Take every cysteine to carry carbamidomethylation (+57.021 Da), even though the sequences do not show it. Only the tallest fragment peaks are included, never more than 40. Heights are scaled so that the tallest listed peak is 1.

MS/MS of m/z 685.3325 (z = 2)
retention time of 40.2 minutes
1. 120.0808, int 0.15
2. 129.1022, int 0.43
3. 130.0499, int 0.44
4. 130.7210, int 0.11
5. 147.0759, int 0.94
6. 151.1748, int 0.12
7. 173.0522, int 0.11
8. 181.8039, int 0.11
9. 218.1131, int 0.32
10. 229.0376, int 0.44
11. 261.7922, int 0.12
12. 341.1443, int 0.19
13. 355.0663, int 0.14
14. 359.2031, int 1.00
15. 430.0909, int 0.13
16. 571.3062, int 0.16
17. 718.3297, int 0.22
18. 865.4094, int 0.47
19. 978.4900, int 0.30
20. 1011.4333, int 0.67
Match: KQSSEGTFLSSAQ [90%]
Precursor error: -1.2 ppm; Share of listed intensity explained: 43%; Cleavages seen: 5 of 12; Protein's organism: Homo sapiens; Order taken from the database: K1-T7
Assignments: y1 +Q = 147.0759, y2 +A = 218.1131, b7 = 718.3297, b8 +F = 865.4094, b9 +L = 978.4900, y1-NH3 = 130.0499, imm. F = 120.0808

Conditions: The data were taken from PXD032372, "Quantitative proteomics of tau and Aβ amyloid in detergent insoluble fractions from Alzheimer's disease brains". This one is from Homo sapiens. The proteins were cleaved with Lys-N. Acquisition details: instrument Orbitrap Eclipse, fragmentation HCD.